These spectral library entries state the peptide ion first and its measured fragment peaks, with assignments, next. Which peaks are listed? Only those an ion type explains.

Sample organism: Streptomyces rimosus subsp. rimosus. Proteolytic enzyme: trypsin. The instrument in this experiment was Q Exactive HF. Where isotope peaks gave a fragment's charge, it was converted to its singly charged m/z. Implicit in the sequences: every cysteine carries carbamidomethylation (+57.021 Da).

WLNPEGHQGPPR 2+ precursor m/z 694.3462
{101.072, 4} = immonium Q
{110.072, 18} = immonium H
{112.088, 4} = immonium R-NH3
{155.082, 12} = int GP
{159.092, 20} = immonium W
{175.120, 20} = y1+
{212.103, 5} = int NP
{255.149, 16} = y2-NH3+
{283.142, 5} = int QGP
{300.172, 17} = b2+
{369.224, 4} = y3+
{397.188, 7} = b3-NH3+
{414.213, 7} = b3+
{426.247, 9} = y4+
{554.302, 5} = y5+
{691.367, 4} = y6+
{748.386, 20} = y7+
{974.483, 100} = y9+
{1088.527, 46} = y10+
Certainty: 99%

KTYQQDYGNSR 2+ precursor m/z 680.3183
{101.071, 20} = immonium Q
{101.108, 18} = a1+
{136.076, 9} = immonium Y
{175.119, 48} = y1+
{212.139, 14} = b2-H2O+
{230.149, 24} = b2+
{596.281, 100} = y5+
{671.805, 13} = precursor-NH3++
{711.297, 21} = y6+
{764.361, 11} = b6+
{839.365, 31} = y7+
{950.398, 16} = y8-NH3+
{967.415, 19} = y8+
{1130.486, 69} = y9+
{1231.534, 85} = y10+
Certainty: 99%

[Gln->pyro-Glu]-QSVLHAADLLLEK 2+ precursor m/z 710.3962
{102.056, 33} = immonium E
{110.072, 100} = immonium H
{129.103, 83} = y1-H2O+
{130.087, 29} = y1-NH3+
{147.113, 73} = y1+
{215.139, 46} = int LE-CO
{243.133, 19} = int LE
{258.146, 46} = y2-H2O+
{276.156, 40} = y2+
{389.241, 36} = y3+
{520.289, 31} = a5+
{548.285, 65} = b5+
{619.321, 37} = b6+
{690.360, 23} = b7+
{801.474, 29} = y7+
{805.385, 75} = b8+
{872.513, 64} = y8+
{918.469, 99} = b9+
{1009.571, 99} = y9+
{1031.553, 86} = b10+
Certainty: 99%